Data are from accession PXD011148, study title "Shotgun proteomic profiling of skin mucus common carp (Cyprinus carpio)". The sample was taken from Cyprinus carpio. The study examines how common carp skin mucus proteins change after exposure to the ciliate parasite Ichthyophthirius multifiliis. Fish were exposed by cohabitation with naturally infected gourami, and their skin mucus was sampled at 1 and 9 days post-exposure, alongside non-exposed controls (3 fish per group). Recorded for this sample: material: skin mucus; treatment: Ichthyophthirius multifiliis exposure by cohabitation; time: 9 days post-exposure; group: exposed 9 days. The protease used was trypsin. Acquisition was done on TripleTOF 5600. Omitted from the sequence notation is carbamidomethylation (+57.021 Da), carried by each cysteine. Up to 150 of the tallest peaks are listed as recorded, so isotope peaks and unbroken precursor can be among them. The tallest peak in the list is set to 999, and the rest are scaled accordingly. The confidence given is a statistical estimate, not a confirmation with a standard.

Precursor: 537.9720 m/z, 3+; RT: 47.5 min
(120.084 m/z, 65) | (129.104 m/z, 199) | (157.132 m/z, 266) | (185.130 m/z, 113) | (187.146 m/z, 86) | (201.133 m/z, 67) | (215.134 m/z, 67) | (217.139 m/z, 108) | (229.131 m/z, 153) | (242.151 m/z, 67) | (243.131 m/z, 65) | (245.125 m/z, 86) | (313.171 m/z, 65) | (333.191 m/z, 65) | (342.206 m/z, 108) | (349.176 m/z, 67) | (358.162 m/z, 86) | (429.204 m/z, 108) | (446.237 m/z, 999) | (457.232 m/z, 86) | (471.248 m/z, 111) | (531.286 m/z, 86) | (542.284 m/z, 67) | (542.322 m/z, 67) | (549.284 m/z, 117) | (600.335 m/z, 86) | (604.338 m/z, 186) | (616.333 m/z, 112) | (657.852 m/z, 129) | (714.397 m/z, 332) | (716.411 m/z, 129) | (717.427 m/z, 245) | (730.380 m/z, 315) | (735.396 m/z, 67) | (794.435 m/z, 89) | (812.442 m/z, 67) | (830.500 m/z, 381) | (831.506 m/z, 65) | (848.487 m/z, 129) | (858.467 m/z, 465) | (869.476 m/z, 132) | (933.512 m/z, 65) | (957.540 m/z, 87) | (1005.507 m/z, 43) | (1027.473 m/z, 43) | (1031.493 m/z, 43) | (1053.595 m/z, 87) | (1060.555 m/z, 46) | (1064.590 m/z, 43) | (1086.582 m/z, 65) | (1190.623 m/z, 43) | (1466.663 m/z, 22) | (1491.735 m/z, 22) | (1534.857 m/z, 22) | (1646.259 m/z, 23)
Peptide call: AIIDLEVKNGIPSSR
How sure: 0.99
Mods: none
Precursor error: -3.1 ppm
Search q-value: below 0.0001
Measured neutral mass: 1610.894 Da
Order taken from the database: A1-I2, S13-R15
Annotation:
- a2, 157.132
- b2, 185.130
- internal-LE, 243.131
- y2-NH3, 245.125
- y3, 349.176
- internal-DLE, 358.162
- y4-NH3, 429.204
- y4, 446.237
- y5-NH3, 542.284
- y11 2+, 600.335
- y6, 616.333
- y12 2+, 657.852
- y13 2+, 714.397
- y7, 730.380
- y8, 858.467
- y9, 957.540
- b10, 1053.595
- y10, 1086.582